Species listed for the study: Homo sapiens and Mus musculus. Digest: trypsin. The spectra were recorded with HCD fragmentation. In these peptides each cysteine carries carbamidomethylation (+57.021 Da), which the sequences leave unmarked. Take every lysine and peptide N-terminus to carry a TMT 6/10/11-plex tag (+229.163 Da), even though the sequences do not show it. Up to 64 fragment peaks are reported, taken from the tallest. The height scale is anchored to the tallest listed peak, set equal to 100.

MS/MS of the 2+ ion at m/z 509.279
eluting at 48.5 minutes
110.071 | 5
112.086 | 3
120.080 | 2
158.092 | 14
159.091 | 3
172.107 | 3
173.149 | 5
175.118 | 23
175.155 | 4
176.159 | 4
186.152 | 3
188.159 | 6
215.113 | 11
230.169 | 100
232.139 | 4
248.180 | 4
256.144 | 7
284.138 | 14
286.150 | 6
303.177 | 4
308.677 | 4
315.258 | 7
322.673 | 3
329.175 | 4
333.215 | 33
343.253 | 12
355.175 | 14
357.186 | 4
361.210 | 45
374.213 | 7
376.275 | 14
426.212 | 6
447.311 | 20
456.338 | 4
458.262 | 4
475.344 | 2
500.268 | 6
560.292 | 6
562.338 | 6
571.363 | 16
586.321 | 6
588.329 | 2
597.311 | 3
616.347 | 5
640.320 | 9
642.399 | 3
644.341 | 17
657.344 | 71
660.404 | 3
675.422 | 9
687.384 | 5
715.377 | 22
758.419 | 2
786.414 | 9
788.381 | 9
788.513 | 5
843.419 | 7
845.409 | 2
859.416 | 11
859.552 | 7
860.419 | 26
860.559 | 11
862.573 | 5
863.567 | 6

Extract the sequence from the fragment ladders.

The precursor at m/z 509.279, charge 2+, has a neutral mass of 1016.543 Da.

The y ladder begins at 19.018 (water plus a proton) and is read from the C-terminus:
y1 175.118: +156.100 = R
y2 232.139: +57.021 = G
y3 303.177: +71.038 = A
y4 374.213: +71.036 = A
y5 560.292: +186.079 = W
y6 657.344: +97.052 = P
Remaining mass between the last y ion and MH+: 360.21 = M with the terminal +229.16

b fragments, read from the N-terminus, starting with one proton (1.007):
b1 361.210: +360.203 = M with the terminal +229.16
b2 458.262: +97.052 = P
b3 644.341: +186.079 = W
b4 715.377: +71.036 = A
b5 786.414: +71.037 = A
Remaining mass between the last b ion and MH+ - H2O: 213.13 = a gap consistent with G + R, or N + V

MPWAAGR matches; calculated mass 1016.543 Da.

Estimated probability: 99%
Peak assignments:
| m/z | ion |
|---|---|
| 112.086 | imm R-NH3 |
| 158.092 | y1-NH3 |
| 159.091 | imm W |
| 175.118 | y1 |
| 215.113 | y2-NH3 |
| 230.169 | tag ion |
| 232.139 | y2 |
| 256.144 | PW-CO internal |
| 284.138 | PW internal |
| 286.150 | y3-NH3 |
| 303.177 | y3 |
| 329.175 | y6²⁺ |
| 333.215 | a1 |
| 355.175 | PWA internal |
| 357.186 | y4-NH3 |
| 361.210 | b1 |
| 374.213 | y4 |
| 426.212 | PWAA internal |
| 458.262 | b2 |
| 500.268 | p-H2O²⁺ |
| 560.292 | y5 |
| 616.347 | a3 |
| 640.320 | y6-NH3 |
| 644.341 | b3 |
| 657.344 | y6 |
| 687.384 | a4 |
| 715.377 | b4 |
| 758.419 | a5 |
| 786.414 | b5 |